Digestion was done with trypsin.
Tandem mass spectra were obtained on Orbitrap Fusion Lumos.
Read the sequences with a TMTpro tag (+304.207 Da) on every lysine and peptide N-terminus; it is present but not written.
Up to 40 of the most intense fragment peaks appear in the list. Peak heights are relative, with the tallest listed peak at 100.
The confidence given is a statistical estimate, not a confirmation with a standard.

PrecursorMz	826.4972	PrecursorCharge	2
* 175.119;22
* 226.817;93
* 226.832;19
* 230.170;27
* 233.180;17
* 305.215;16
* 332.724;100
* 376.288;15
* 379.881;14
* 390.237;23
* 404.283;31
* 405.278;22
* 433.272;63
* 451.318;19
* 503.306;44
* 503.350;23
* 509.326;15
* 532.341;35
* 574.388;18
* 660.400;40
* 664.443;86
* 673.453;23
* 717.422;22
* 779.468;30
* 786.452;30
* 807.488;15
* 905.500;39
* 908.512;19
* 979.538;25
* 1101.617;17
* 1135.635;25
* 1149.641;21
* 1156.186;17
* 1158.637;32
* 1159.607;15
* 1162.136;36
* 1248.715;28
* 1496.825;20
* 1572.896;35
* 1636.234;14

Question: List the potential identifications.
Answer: VVAVGDQVEK - 99%

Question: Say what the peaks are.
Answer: y1 at 451.318, y4 at 807.488, y6 at 979.538, y8 at 1149.641, y9 at 1248.715, b1 at 404.283, b2 at 503.350, b3 at 574.388, b4 at 673.453, a1 at 376.288, tag ion at 305.215

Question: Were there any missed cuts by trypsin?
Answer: None.

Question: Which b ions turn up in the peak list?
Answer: b1, b2, b3 and b4.